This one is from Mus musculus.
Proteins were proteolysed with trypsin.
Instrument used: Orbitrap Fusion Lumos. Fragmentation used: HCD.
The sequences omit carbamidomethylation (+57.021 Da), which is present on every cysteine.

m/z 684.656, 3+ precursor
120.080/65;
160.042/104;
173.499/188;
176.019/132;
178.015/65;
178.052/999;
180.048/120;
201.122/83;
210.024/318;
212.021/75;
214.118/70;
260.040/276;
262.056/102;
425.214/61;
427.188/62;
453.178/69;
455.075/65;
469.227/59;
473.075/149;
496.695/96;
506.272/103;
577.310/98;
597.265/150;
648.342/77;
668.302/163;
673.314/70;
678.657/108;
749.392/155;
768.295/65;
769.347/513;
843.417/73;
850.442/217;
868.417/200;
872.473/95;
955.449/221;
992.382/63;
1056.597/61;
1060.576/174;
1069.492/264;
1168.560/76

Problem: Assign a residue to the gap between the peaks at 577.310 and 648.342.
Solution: The difference is 71.032, which corresponds to alanine (A), residue mass 71.037.

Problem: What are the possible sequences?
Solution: DNHSQADHSPLTTAAPFSR
Confidence: 0.99

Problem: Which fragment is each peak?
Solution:
mz,ion
506.272,y4+
577.310,y5+ +A
648.342,y6+ +A
749.392,y7+ +T
850.442,y8+ +T
1060.576,y10+ +PL
843.417,y16++
768.295,b7+
453.178,b8++ +H
992.382,b9+ +S
496.695,b9++
678.657,parent-H2O+++
120.080,imm(F)